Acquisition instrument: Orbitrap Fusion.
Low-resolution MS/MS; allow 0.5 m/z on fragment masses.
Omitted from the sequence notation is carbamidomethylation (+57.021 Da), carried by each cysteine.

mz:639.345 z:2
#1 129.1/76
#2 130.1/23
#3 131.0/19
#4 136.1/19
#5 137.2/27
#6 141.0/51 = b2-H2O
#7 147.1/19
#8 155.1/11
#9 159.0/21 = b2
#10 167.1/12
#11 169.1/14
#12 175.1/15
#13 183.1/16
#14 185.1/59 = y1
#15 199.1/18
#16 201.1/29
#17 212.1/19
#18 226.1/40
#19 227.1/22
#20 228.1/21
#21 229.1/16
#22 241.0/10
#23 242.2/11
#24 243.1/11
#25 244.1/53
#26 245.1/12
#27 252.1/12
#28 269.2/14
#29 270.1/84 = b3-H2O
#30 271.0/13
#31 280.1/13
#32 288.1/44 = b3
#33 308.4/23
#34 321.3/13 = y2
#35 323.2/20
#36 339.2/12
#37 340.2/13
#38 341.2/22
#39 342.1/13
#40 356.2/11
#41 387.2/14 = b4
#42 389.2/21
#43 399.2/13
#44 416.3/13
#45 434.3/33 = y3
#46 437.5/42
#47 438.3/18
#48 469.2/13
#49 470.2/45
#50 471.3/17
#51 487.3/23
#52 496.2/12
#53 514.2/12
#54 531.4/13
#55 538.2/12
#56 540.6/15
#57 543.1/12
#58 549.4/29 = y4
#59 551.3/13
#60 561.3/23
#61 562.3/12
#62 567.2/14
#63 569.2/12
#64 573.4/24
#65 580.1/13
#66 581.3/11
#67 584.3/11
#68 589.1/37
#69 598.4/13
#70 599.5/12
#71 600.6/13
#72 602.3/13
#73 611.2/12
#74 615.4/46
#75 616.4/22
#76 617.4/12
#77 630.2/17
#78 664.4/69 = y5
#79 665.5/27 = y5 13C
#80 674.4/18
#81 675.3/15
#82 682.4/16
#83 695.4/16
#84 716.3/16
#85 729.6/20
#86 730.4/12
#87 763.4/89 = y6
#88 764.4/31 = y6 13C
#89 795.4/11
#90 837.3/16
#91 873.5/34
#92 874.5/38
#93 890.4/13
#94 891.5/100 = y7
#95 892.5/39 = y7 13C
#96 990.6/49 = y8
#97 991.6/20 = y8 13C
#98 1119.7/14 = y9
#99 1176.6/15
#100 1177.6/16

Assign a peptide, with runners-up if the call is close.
{"GTEVQVDDIK(+8)R(+10)": "very strong, 99%"}

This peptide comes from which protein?
RuvB-like 2 (RUVBL2, Q9Y230), residues 418 to 428.

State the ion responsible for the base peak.
The peak at m/z 891.5 comes from y7, that is, the last 7 residues (QVDDIKR), charge 1+.